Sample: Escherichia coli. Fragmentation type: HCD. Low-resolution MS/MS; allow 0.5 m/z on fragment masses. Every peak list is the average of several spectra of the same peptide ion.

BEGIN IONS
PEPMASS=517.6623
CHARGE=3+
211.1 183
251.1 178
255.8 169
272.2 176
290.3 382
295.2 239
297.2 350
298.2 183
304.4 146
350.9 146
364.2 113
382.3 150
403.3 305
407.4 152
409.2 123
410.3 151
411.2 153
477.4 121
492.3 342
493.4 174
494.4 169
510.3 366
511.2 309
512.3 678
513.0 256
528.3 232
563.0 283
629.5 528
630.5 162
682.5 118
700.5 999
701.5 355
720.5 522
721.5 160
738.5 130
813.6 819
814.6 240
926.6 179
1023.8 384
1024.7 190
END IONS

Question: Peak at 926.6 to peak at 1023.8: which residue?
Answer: The spacing comes out at 97.2. That corresponds to proline (P), residue mass 97.1.

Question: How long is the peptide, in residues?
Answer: Its length is 14 residues.

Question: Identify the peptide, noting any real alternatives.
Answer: QANLTPLLAILL[+6.0201]HK, confident

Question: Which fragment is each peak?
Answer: 403.3 is y3; 629.5 is y5; 700.5 is y6; 350.9 is y6++; 813.6 is y7; 407.4 is y7++; 272.2 is y7+++; 926.6 is y8; 1023.8 is y9; 563.0 is y10++; 528.3 is b5; 738.5 is b7; 682.5 is y6-H2O; 297.2 is b3-NH3; 409.2 is b4-H2O; 410.3 is b4-NH3; 510.3 is b5-H2O; 720.5 is b7-H2O; 630.5 is y5 M+1; 701.5 is y6 M+1; 721.5 is b7-H2O M+1; 814.6 is y7 M+1; 1024.7 is y9 M+1